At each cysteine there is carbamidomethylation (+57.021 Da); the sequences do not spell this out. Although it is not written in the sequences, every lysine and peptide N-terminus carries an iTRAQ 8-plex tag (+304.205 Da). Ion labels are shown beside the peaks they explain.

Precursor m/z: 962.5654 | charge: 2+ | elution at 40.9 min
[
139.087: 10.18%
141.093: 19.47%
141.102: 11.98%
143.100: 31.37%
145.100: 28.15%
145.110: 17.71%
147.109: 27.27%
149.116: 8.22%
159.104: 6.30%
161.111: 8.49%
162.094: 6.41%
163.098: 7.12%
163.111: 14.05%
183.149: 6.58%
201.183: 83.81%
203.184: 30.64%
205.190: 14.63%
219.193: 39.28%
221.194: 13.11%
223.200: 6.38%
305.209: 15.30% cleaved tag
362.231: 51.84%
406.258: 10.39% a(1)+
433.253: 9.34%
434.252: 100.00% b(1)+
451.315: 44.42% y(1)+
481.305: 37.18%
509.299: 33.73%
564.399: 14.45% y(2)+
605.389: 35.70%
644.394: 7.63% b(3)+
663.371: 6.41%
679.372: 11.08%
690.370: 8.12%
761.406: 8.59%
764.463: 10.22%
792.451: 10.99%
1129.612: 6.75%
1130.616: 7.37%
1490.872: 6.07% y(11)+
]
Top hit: EPISVSSEQVLK - 90%
Formula: C71[13C]14H146N20[15N]2O27
Error: +1.3 ppm
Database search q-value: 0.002
Taxon: Homo sapiens
Precursor neutral mass: 1923.116 Da

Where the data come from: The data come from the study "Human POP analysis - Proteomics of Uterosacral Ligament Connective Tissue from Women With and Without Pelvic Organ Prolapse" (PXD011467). Species: Homo sapiens. Recorded for this sample: material: uterosacral ligament connective tissue. The digesting enzyme was trypsin. Source instrument: Q Exactive.